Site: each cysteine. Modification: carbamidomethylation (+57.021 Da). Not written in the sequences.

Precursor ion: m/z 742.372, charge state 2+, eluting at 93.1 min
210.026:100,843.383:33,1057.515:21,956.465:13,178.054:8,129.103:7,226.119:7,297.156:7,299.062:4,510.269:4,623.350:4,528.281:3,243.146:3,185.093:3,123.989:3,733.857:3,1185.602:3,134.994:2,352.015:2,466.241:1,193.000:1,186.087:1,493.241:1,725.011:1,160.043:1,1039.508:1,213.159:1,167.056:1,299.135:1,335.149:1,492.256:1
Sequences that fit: {"(ac)-AANKTLPTYFCR": "99%"}
Molecular formula: C66H102N18O19S
Matched intensity: 37%
Bond coverage: 6 of 11
Taxon: Arabidopsis thaliana
Neutral mass: 1482.729 Da
Explained peaks: b2 at 185.093, b3 at 299.135, y2 at 335.149, b5-H2O at 510.269, b5 at 528.281, b6-H2O at 623.350, precursor-NH3²⁺ at 733.857, y6 at 843.383, y7 at 956.465, y8-H2O at 1039.508, y8 at 1057.515, y9 at 1185.602

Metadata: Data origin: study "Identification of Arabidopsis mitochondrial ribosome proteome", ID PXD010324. Sampled organism(s): Arabidopsis thaliana. The study defines the protein composition of the Arabidopsis mitochondrial ribosome. Mitoribosomes were immunopurified from flower mitochondria of an rPPR1-HA line under different KCl concentrations, in triplicate. Monosomes from wild-type cell-culture mitochondria were also separated on sucrose gradients. Cleavage enzyme: trypsin. The mass spectrometer was Q Exactive.